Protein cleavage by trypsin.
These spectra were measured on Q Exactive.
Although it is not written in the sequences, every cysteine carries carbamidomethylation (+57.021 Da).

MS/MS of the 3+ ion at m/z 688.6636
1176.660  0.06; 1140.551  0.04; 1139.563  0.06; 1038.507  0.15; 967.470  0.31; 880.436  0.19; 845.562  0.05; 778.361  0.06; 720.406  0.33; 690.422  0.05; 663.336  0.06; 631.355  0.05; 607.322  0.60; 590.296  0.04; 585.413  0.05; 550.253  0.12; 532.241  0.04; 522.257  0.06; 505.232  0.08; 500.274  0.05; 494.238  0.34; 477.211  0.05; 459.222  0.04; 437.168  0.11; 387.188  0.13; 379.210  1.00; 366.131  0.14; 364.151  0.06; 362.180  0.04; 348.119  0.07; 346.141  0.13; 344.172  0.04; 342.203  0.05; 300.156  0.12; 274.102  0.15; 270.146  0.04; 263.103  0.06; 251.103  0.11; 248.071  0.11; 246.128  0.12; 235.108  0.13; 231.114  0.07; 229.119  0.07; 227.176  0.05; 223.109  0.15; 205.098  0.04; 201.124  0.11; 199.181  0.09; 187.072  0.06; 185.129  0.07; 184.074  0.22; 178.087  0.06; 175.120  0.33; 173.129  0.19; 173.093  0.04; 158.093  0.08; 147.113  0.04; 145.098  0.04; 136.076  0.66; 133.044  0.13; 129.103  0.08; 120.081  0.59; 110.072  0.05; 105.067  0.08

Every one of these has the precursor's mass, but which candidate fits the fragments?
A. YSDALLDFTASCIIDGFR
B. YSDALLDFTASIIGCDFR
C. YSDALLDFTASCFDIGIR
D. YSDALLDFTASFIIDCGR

A
Counting the matched b and y ions gives 15 for A, 11 for B, 12 for C and 11 for D.

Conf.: 0.99
Peak labels:
  120.08 imm. F
  133.04 imm. C(cam)
  136.08 imm. Y
  145.10 int(TA-CO)
  158.09 y1-NH3
  173.09 int(TA)
  175.12 y1
  185.13 int(AL)
  187.07 int(DA)
  199.18 int(LL-CO)
  201.12 int(LD-CO)
  205.10 int(GF)
  223.11 a2
  227.18 int(LL)
  229.12 int(LD)
  235.11 int(DF-CO)
  248.07 int(SC)
  251.10 b2
  263.10 int(DF)
  274.10 int(SDA)
  300.16 int(DAL)
  342.20 int(LLD)
  346.14 int(DFT-H2O)
  348.12 b3-H2O
  362.18 y3-NH3
  364.15 int(DFT)
  366.13 b3
  379.21 y3
  387.19 int(SDAL)
  437.17 b4
  477.21 y4-NH3
  494.24 y4
  522.26 a5
  532.24 b5-H2O
  550.25 b5
  590.30 y5-NH3
  607.32 y5
  663.34 b6
  720.41 y6
  778.36 b7
  880.44 y7
  967.47 y8
  1038.51 y9
  1139.56 y10